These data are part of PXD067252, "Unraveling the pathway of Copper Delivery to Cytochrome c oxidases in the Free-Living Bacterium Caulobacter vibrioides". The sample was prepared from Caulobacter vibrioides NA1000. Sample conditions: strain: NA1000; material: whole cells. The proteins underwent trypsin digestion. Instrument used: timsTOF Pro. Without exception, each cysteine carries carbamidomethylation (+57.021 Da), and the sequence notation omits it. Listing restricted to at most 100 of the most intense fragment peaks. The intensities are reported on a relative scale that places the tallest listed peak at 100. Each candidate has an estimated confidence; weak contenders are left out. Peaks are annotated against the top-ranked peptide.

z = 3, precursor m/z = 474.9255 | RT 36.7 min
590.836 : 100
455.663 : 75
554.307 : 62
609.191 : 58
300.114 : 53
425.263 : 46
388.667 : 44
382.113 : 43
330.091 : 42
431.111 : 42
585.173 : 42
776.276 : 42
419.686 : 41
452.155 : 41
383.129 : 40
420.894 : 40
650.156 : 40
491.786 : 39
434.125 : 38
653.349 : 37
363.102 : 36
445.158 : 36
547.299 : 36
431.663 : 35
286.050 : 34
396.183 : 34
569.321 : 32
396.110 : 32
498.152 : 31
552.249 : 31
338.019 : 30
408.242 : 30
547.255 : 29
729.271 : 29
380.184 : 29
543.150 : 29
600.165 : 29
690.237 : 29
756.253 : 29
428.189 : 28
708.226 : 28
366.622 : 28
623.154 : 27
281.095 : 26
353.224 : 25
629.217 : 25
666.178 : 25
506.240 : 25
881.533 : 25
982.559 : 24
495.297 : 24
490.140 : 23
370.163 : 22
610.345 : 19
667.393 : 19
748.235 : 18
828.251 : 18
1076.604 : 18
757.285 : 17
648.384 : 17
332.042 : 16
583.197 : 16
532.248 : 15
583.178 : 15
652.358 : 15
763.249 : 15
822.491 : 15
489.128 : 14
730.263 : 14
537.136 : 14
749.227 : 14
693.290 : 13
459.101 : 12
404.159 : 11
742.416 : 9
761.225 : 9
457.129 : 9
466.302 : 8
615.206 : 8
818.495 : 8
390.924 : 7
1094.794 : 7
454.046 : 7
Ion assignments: y3 (425.263) | y4 (554.307) | y5 (667.393) | y7 (881.533) | y8 (982.559) | y8++ (491.786) | y10++ (590.836) | y3-NH3 (408.242)
Ranking:
#1 GANPTTTLLEHLR (good)
Modified residues: none
Theoretical neutral mass: 1421.7627 Da
Intensity explained: 15%
Bonds covered: 6 of 12
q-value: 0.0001
Protein match: Xanthine dehydrogenase small subunit (CCNA_02702, A0A0H3CB95)
Residues: 18-30
Order taken from the database: G1-N3, P4-T5, T7-L8, H11-R13